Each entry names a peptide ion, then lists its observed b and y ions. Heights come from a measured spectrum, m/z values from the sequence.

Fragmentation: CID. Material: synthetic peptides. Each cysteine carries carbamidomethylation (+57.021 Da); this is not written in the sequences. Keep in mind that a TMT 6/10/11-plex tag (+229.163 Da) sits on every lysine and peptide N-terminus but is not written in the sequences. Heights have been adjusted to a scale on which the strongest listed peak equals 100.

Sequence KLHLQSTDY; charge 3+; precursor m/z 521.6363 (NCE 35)
[182.081,11] <y1+>,[297.108,11] <y2+>,[350.760,2] <b2++>,[419.289,13] <b3++>,[432.198,2] <y7++>
[475.831,17] <b4++>,[485.188,4] <y4+>,[488.740,34] <y8++>,[539.860,38] <b5++>,[583.377,9] <b6++>
[613.246,4] <y5+>,[633.900,32] <b7++>,[691.414,100] <b8++>,[700.512,6] <b2+>

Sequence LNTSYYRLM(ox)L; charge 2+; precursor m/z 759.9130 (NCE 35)
[457.297,33] <b2+>,[531.768,8] <y8++>,[558.345,8] <b3+>,[564.306,67] <b7++>,[588.790,8] <y9++>
[620.848,25] <b8++>,[645.377,42] <b4+>,[694.366,67] <b9++>,[711.386,17] <y5+>,[808.440,100] <b5+>
[874.449,17] <y6+>,[961.481,33] <y7+>,[971.504,50] <b6+>,[1062.529,25] <y8+>,[1176.572,75] <y9+>

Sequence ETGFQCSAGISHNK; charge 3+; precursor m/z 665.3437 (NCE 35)
[314.192,34] <y3++>,[357.708,49] <y4++>,[359.213,11] <b1+>,[376.276,35] <y1+>,[414.250,10] <y5++>
[442.761,29] <y6++>,[460.260,5] <b2+>,[478.280,13] <y7++>,[490.319,94] <y2+>,[517.282,22] <b3+>
[521.796,13] <y8++>,[601.811,8] <y9++>,[627.378,63] <y3+>,[714.410,100] <y4+>,[739.375,11] <y11++>
[752.856,14] <b12++>,[767.885,4] <y12++>,[792.409,32] <b5+>,[809.878,34] <b13++>,[827.494,8] <y5+>
[884.515,26] <y6+>,[952.440,8] <b6+>,[955.552,6] <y7+>,[1039.472,7] <b7+>,[1042.584,5] <y8+>
[1110.509,12] <b8+>,[1167.530,29] <b9+>,[1202.615,2] <y9+>,[1280.614,20] <b10+>,[1367.646,10] <b11+>

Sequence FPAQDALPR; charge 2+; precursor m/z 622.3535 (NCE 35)
[272.172,5] <y2+>,[350.193,3] <y6++>,[377.239,35] <b1+>,[385.256,2] <y3+>,[434.238,1] <y8++>
[456.293,100] <y4+>,[474.291,1] <b2+>,[545.328,4] <b3+>,[571.320,2] <y5+>,[673.387,3] <b4+>
[699.378,2] <y6+>,[770.416,3] <y7+>,[788.414,85] <b5+>,[859.451,11] <b6+>,[867.468,88] <y8+>
[972.535,18] <b7+>,[1069.588,2] <b8+>

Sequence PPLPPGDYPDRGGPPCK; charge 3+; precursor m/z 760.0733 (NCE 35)
[365.710,2] <y4++>,[376.276,4] <y1+>,[500.782,17] <y7++>,[536.306,2] <y2+>,[537.360,16] <b3+>
[558.295,3] <y8++>,[606.821,3] <y9++>,[633.359,4] <y3+>,[634.413,2] <b4+>,[688.353,100] <y10++>
[717.883,5] <b11++>,[730.412,9] <y4+>,[731.465,5] <b5+>,[745.867,4] <y11++>,[774.377,2] <y12++>
[787.433,3] <y5+>,[788.487,2] <b6+>,[822.904,3] <y13++>,[823.430,2] <b14++>,[844.455,8] <y6+>
[871.957,34] <b15++>,[903.514,58] <b7+>,[927.972,3] <y15++>,[951.972,3] <b16++>,[976.499,13] <y16++>
[1000.556,7] <y7+>,[1066.577,3] <b8+>,[1278.657,4] <b10+>,[1375.699,4] <y10+>

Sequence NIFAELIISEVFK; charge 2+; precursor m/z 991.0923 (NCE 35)
[344.213,18] <b1+>,[376.276,44] <y1+>,[457.297,21] <b2+>,[523.344,18] <y2+>,[589.373,6] <y8++>
[604.366,32] <b3+>,[622.413,32] <y3+>,[653.895,18] <y9++>,[675.403,32] <b4+>,[689.413,6] <y10++>
[751.455,21] <y4+>,[762.947,35] <y11++>,[804.445,47] <b5+>,[819.489,6] <y12++>,[838.487,94] <y5+>
[917.529,82] <b6+>,[951.571,85] <y6+>,[1030.613,100] <b7+>,[1064.655,29] <y7+>,[1143.698,29] <b8+>
[1177.739,47] <y8+>,[1230.729,6] <b9+>,[1306.782,15] <y9+>,[1359.772,24] <b10+>,[1377.819,29] <y10+>
[1458.841,12] <b11+>,[1524.887,38] <y11+>,[1605.909,18] <b12+>,[1637.972,18] <y12+>

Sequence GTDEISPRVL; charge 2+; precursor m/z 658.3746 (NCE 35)
[231.170,3] <y2+>,[287.192,4] <b1+>,[387.271,4] <y3+>,[388.239,5] <b2+>,[407.245,1] <y7++>
[464.759,1] <y8++>,[484.324,14] <y4+>,[503.266,96] <b3+>,[515.282,4] <y9++>,[543.293,100] <b8++>
[571.356,21] <y5+>,[592.827,37] <b9++>,[632.309,47] <b4+>,[684.440,40] <y6+>,[745.393,21] <b5+>
[813.483,81] <y7+>,[832.425,43] <b6+>,[928.510,10] <y8+>,[929.478,50] <b7+>,[1029.557,4] <y9+>

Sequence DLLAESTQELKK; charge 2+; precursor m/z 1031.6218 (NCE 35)
[345.197,23] <b1+>,[376.276,17] <y1+>,[458.281,31] <b2+>,[571.365,43] <b3+>,[602.887,2] <y6++>
[642.402,32] <b4+>,[646.403,19] <y7++>,[710.924,5] <y8++>,[733.534,28] <y2+>,[746.443,9] <y9++>
[771.445,50] <b5+>,[802.985,10] <y10++>,[843.988,29] <b11++>,[846.618,41] <y3+>,[858.477,23] <b6+>
[859.527,100] <y11++>,[959.525,8] <b7+>,[975.660,24] <y4+>,[1087.583,11] <b8+>,[1103.719,13] <y5+>
[1204.767,25] <y6+>,[1216.626,38] <b9+>,[1291.799,67] <y7+>,[1329.710,16] <b10+>,[1420.841,35] <y8+>
[1491.878,46] <y9+>,[1604.962,18] <y10+>,[1686.968,20] <b11+>,[1718.046,12] <y11+>

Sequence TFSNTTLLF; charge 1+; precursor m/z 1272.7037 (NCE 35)
[478.286,4] <b2+>,[565.318,3] <b3+>,[679.361,8] <b4+>,[780.409,13] <b5+>,[881.457,31] <b6+>
[994.541,70] <b7+>,[1107.625,100] <b8+>

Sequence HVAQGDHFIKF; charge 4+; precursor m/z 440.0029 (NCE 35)
[166.086,6] <y1+>,[184.118,1] <b1++>,[233.652,18] <b2++>,[269.171,23] <b3++>,[318.718,3] <y3++>
[325.505,16] <b7+++>,[333.200,10] <b4++>,[345.866,2] <y6+++>,[361.711,2] <b5++>,[364.873,8] <y7+++>
[367.229,47] <b1+>,[374.528,62] <b8+++>,[392.252,10] <y4++>,[407.559,6] <y8+++>,[412.223,33] <b9+++>
[419.224,24] <b6++>,[431.238,12] <y9+++>,[460.781,6] <y5++>,[464.261,8] <y10+++>,[466.298,17] <b2+>
[487.754,100] <b7++>,[523.344,70] <y2+>,[531.308,23] <b10+++>,[537.335,13] <b3+>,[546.806,25] <y7++>
[561.288,28] <b8++>,[610.835,45] <y8++>,[617.830,1] <b9++>,[636.428,25] <y3+>,[646.353,40] <y9++>
[695.888,3] <y10++>,[722.415,1] <b5+>,[783.497,5] <y4+>,[837.442,4] <b6+>

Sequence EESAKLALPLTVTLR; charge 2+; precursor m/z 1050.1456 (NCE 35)
[359.213,10] <b1+>,[389.251,4] <y3+>,[488.319,24] <y4+>,[492.316,1] <y9++>,[575.287,18] <b3+>
[589.367,9] <y5+>,[594.355,14] <b7++>,[646.325,6] <b4+>,[650.897,29] <b8++>,[699.424,5] <b9++>
[702.451,5] <y6+>,[727.487,13] <y11++>,[755.966,15] <b10++>,[763.006,15] <y12++>,[799.504,100] <y7+>
[806.490,68] <b11++>,[856.024,4] <b12++>,[871.043,62] <y14++>,[906.548,14] <b13++>,[912.588,32] <y8+>
[963.090,19] <b14++>,[983.625,54] <y9+>,[1003.582,52] <b5+>,[1096.709,47] <y10+>,[1116.667,36] <b6+>
[1187.704,51] <b7+>,[1300.788,100] <b8+>,[1397.840,2] <b9+>,[1453.967,13] <y11+>,[1510.925,13] <b10+>
[1525.004,13] <y12+>,[1612.036,22] <y13+>,[1711.041,6] <b12+>,[1741.078,6] <y14+>,[1812.088,4] <b13+>
[1925.172,8] <b14+>

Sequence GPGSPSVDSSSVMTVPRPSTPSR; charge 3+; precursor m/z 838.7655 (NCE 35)
[287.192,4] <b1+>,[359.204,2] <y3+>,[441.266,4] <b3+>,[449.249,2] <y8++>,[460.251,2] <y4+>
[498.783,4] <y9++>,[528.298,22] <b4+>,[549.307,3] <y10++>,[614.827,3] <y11++>,[625.351,2] <b5+>
[644.336,15] <y6+>,[664.361,4] <y12++>,[707.877,3] <y13++>,[712.383,6] <b6+>,[751.393,4] <y14++>
[794.909,100] <y15++>,[800.437,2] <y7+>,[811.451,14] <b7+>,[852.423,6] <y16++>,[897.490,3] <y8+>
[901.957,3] <y17++>,[926.478,41] <b8+>,[935.980,10] <b17++>,[945.473,3] <y18++>,[993.999,34] <y19++>
[996.559,3] <y9+>,[1013.510,3] <b9+>,[1028.023,2] <b19++>,[1037.515,8] <y20++>,[1066.026,2] <y21++>
[1078.546,4] <b20++>,[1097.606,1] <y10+>,[1100.542,2] <b10+>,[1114.552,24] <y22++>,[1170.589,28] <b22++>
[1187.574,4] <b11+>,[1286.643,4] <b12+>,[1501.779,1] <y14+>,[1518.731,2] <b14+>,[1588.811,2] <y15+>
[1617.799,2] <b15+>

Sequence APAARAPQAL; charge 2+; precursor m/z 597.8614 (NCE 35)
[301.207,37] <b1+>,[348.721,13] <b5++>,[384.240,5] <b6++>,[428.250,7] <y4+>,[447.761,1] <y9++>
[469.297,4] <b3+>,[496.796,17] <b8++>,[499.287,3] <y5+>,[532.314,11] <b9++>,[540.334,7] <b4+>
[655.389,2] <y6+>,[696.435,4] <b5+>,[726.426,3] <y7+>,[767.473,3] <b6+>,[797.463,2] <y8+>
[894.516,100] <y9+>